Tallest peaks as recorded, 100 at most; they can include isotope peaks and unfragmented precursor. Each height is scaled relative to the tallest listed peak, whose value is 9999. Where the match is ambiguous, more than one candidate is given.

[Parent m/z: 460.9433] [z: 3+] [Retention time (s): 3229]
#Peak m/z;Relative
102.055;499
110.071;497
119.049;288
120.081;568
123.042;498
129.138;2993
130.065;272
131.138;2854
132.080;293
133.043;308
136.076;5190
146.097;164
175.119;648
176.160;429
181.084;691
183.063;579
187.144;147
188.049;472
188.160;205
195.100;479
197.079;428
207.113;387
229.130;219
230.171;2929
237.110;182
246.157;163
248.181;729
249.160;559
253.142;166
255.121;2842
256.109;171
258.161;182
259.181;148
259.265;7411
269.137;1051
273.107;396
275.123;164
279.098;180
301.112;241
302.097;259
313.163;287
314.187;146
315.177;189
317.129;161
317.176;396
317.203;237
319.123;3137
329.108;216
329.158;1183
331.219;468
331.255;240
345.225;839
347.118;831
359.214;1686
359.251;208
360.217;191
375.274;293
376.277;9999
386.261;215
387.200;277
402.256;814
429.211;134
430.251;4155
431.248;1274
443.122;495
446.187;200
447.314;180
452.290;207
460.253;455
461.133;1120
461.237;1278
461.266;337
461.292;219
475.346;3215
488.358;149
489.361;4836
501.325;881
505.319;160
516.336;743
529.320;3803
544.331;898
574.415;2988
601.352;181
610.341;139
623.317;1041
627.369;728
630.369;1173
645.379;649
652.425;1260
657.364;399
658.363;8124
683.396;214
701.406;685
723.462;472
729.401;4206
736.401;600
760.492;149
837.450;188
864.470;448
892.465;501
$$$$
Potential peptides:
#1 [TMT6plex]-EAVEAYIK[TMT6plex]: 0.99
Matched intensity: 54%; Backbone bonds with an ion: 7 of 7; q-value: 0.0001; Source protein: Leucine--tRNA ligase (leuS, P36430); Species: Bacillus subtilis
Ion assignments:
y1+: 376.277
y2+: 489.361
y3+: 652.425
y4+: 723.462
b1+: 359.214
b2+: 430.251
b3+: 529.320
b4+: 658.363
b5+: 729.401
b6+: 892.465
y1-NH3+: 359.251
a1+: 331.219
a2+: 402.256
a3+: 501.325
a4+: 630.369
a5+: 701.406
a6+: 864.470
immonium E: 102.055
immonium Y: 136.076
whole tag: 230.171
reporter ion: 129.138
reporter ion: 131.138
b1+ 13C: 360.217

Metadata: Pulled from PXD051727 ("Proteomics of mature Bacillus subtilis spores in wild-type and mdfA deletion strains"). Organism: Bacillus subtilis PY79. Sample details: strain: PY79; material: mature spores; extract: high pH reversed-phase peptide fraction; fraction: 3. The peptides come from proteins digested with trypsin. Instrument used: Orbitrap Fusion.